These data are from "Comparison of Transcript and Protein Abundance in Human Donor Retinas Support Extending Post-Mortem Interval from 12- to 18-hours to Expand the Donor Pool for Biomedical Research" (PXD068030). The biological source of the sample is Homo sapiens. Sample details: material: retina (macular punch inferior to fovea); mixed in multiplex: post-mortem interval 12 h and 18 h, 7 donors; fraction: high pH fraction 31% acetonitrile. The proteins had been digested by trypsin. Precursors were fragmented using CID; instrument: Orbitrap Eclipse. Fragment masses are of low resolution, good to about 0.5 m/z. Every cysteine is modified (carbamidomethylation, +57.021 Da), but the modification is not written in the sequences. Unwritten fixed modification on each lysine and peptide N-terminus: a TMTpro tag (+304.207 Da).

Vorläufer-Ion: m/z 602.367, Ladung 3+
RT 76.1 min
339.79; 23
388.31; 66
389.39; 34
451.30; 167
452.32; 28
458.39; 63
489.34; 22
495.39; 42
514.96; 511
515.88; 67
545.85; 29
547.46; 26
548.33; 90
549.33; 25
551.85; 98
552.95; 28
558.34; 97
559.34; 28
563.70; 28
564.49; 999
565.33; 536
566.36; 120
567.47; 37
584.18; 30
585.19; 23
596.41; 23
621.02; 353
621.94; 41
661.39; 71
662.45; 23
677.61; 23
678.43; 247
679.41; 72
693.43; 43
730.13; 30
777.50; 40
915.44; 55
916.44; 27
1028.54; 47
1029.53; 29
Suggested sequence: M[Oxidation]PEVITIHLK
Probability: 0.90
PTMs: oxidation on M1
Chemical formula: C70[13C]14H143N15[15N]4O21S
Matched intensity: 58%
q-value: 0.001
Source protein: Ubiquitin carboxyl-terminal hydrolase 1 (USP1, O94782)
Protein positions: 524-533
Species: Homo sapiens
Assigned peaks:
- y1, 451.30
- y5++, 458.39
- y6++, 514.96
- y2-NH3, 547.46
- y2 or y7++, 564.49
- b8++, 621.02
- y9++, 677.61
- b3, 678.43
- b3 isotope, 679.41
- b4, 777.50